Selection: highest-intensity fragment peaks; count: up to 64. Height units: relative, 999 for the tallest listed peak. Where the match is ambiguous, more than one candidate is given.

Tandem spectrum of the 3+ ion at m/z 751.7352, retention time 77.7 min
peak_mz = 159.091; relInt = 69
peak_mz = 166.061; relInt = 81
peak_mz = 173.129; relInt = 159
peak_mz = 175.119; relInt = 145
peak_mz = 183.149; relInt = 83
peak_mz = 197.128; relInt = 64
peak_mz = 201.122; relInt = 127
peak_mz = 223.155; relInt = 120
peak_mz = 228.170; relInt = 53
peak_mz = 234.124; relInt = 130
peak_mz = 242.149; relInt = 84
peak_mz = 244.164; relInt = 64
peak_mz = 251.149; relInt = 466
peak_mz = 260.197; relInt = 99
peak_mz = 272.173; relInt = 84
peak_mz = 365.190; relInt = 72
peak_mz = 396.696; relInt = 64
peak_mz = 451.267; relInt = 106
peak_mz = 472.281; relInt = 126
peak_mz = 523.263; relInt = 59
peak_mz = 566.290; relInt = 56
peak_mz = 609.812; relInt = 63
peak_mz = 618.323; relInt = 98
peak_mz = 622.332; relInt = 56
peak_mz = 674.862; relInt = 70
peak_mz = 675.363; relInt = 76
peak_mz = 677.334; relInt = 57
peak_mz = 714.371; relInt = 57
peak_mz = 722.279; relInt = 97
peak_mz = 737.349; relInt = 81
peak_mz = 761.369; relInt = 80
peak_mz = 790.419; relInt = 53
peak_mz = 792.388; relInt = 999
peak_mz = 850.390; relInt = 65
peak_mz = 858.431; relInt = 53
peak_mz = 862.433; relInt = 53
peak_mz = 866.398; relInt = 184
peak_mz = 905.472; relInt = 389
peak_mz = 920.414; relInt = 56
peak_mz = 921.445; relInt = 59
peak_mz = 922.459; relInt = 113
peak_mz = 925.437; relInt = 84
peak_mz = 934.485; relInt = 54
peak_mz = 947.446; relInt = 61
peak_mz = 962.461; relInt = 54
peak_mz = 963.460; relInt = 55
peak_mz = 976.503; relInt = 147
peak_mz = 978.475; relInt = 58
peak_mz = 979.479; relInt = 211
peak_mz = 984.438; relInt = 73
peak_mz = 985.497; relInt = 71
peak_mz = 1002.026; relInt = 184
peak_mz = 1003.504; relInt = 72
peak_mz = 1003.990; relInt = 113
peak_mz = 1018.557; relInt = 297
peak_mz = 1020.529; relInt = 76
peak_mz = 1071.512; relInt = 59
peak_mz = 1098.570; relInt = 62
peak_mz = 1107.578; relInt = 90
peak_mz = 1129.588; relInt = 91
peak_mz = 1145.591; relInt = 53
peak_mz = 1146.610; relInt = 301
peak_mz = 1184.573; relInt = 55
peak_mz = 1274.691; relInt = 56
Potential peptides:
* LHNSAVDELKQIIPEDLYR	0.99
Elemental formula: C100H161N27O32
Theoretical neutral mass: 2252.1801 Da
Precursor mass error: +1.6 ppm
Backbone bonds with an ion: 14 of 18
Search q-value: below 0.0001
Organism: Nasonia vitripennis
Peak identities:
peak_mz = 159.091; relInt = 69; assignment = ?
peak_mz = 166.061; relInt = 81; assignment = ?
peak_mz = 173.129; relInt = 159; assignment = ?
peak_mz = 175.119; relInt = 145; assignment = y1
peak_mz = 183.149; relInt = 83; assignment = ?
peak_mz = 197.128; relInt = 64; assignment = ?
peak_mz = 201.122; relInt = 127; assignment = ?
peak_mz = 223.155; relInt = 120; assignment = a2
peak_mz = 228.170; relInt = 53; assignment = ?
peak_mz = 234.124; relInt = 130; assignment = ?
peak_mz = 242.149; relInt = 84; assignment = int(QI)
peak_mz = 244.164; relInt = 64; assignment = ?
peak_mz = 251.149; relInt = 466; assignment = b2
peak_mz = 260.197; relInt = 99; assignment = ?
peak_mz = 272.173; relInt = 84; assignment = ?
peak_mz = 365.190; relInt = 72; assignment = b3
peak_mz = 396.696; relInt = 64; assignment = y6^2
peak_mz = 451.267; relInt = 106; assignment = y3
peak_mz = 472.281; relInt = 126; assignment = ?
peak_mz = 523.263; relInt = 59; assignment = b5
peak_mz = 566.290; relInt = 56; assignment = y4
peak_mz = 609.812; relInt = 63; assignment = b11-NH3^2
peak_mz = 618.323; relInt = 98; assignment = b11^2
peak_mz = 622.332; relInt = 56; assignment = b6
peak_mz = 674.862; relInt = 70; assignment = b12^2
peak_mz = 675.363; relInt = 76; assignment = b12^2 isotope
peak_mz = 677.334; relInt = 57; assignment = y5-H2O
peak_mz = 714.371; relInt = 57; assignment = ?
peak_mz = 722.279; relInt = 97; assignment = ?
peak_mz = 737.349; relInt = 81; assignment = b7
peak_mz = 761.369; relInt = 80; assignment = ?
peak_mz = 790.419; relInt = 53; assignment = ?
peak_mz = 792.388; relInt = 999; assignment = y6
peak_mz = 850.390; relInt = 65; assignment = ?
peak_mz = 858.431; relInt = 53; assignment = ?
peak_mz = 862.433; relInt = 53; assignment = ?
peak_mz = 866.398; relInt = 184; assignment = b8
peak_mz = 905.472; relInt = 389; assignment = y7
peak_mz = 920.414; relInt = 56; assignment = ?
peak_mz = 921.445; relInt = 59; assignment = ?
peak_mz = 922.459; relInt = 113; assignment = ?
peak_mz = 925.437; relInt = 84; assignment = ?
peak_mz = 934.485; relInt = 54; assignment = ?
peak_mz = 947.446; relInt = 61; assignment = ?
peak_mz = 962.461; relInt = 54; assignment = b9-NH3
peak_mz = 963.460; relInt = 55; assignment = b9-NH3 isotope
peak_mz = 976.503; relInt = 147; assignment = ?
peak_mz = 978.475; relInt = 58; assignment = ?
peak_mz = 979.479; relInt = 211; assignment = b9
peak_mz = 984.438; relInt = 73; assignment = ?
peak_mz = 985.497; relInt = 71; assignment = ?
peak_mz = 1002.026; relInt = 184; assignment = y17^2
peak_mz = 1003.504; relInt = 72; assignment = ?
peak_mz = 1003.990; relInt = 113; assignment = ?
peak_mz = 1018.557; relInt = 297; assignment = y8
peak_mz = 1020.529; relInt = 76; assignment = ?
peak_mz = 1071.512; relInt = 59; assignment = ?
peak_mz = 1098.570; relInt = 62; assignment = ?
peak_mz = 1107.578; relInt = 90; assignment = b10
peak_mz = 1129.588; relInt = 91; assignment = y9-NH3
peak_mz = 1145.591; relInt = 53; assignment = ?
peak_mz = 1146.610; relInt = 301; assignment = y9
peak_mz = 1184.573; relInt = 55; assignment = ?
peak_mz = 1274.691; relInt = 56; assignment = y10

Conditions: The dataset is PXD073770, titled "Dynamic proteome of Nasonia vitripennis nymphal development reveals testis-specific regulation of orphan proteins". Organism of origin: Nasonia vitripennis. Digestion was done with trypsin. Measured on Q Exactive HF.